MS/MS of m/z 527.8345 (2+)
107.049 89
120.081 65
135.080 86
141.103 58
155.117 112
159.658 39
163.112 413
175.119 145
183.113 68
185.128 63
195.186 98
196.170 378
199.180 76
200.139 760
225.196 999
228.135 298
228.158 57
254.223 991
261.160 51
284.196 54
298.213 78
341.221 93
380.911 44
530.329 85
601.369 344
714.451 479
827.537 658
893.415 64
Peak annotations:
m/z 200.139: a2
m/z 827.537: y7
m/z 714.451: y6
m/z 601.369: y5
m/z 228.135: b2
m/z 175.119: y1
m/z 341.221: b3
m/z 530.329: y4
m/z 298.213: internal IIA
m/z 185.128: internal IA
First choice: NIIIALIER
Assignment confidence: 99%
Molecular formula: C48H87N13O13; Calculated monoisotopic mass: 1053.6546 Da; Bond coverage: 5 of 8; Order taken from the database: N1-I2, L6-E8

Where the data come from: The enzyme used for digestion was trypsin. How were the spectra acquired? On Q Exactive, using HCD.